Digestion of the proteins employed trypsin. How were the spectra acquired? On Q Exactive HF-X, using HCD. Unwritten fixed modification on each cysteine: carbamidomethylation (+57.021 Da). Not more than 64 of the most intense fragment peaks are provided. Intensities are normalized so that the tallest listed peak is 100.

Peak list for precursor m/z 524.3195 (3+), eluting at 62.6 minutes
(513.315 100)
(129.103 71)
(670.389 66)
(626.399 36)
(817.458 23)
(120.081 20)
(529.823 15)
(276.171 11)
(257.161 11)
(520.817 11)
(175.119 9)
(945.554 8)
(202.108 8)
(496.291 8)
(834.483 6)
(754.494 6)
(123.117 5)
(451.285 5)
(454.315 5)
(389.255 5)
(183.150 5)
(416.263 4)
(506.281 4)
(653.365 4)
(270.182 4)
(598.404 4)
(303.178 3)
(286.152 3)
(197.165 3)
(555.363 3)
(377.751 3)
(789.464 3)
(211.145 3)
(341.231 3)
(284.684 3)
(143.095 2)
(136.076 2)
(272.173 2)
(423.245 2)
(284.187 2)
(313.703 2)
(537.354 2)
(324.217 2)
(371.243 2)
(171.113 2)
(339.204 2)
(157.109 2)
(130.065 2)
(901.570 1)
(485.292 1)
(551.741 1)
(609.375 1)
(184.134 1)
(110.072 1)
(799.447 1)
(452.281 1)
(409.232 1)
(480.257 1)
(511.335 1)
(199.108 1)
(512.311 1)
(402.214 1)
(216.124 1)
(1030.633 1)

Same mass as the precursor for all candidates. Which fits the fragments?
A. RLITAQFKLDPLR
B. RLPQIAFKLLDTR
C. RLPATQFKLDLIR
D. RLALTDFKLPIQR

D - RLALTDFKLPIQR.

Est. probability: 99%
Annotation: 120.081 = F immonium, 157.109 = y1-H2O+, 175.119 = y1+, 183.150 = internal-LP-CO, 211.145 = internal-LP, 257.161 = y4++, 276.171 = internal-FK, 286.152 = y2-NH3+, 303.178 = y2+, 313.703 = y5++, 339.204 = internal-PIQ, 341.231 = b3+, 377.751 = y6++, 389.255 = internal-FKL, 409.232 = b7++, 416.263 = y3+, 451.285 = y7++, 454.315 = b4+, 496.291 = y4-NH3+, 513.315 = y4+, 520.817 = b9-H2O++, 529.823 = b9++, 537.354 = b5-H2O+, 555.363 = b5+, 609.375 = y5-NH3+, 626.399 = y5+, 653.365 = b6-NH3+, 670.389 = b6+, 754.494 = y6+, 789.464 = a7+, 799.447 = b7-H2O+, 817.458 = b7+, 901.570 = y7+, 945.554 = b8+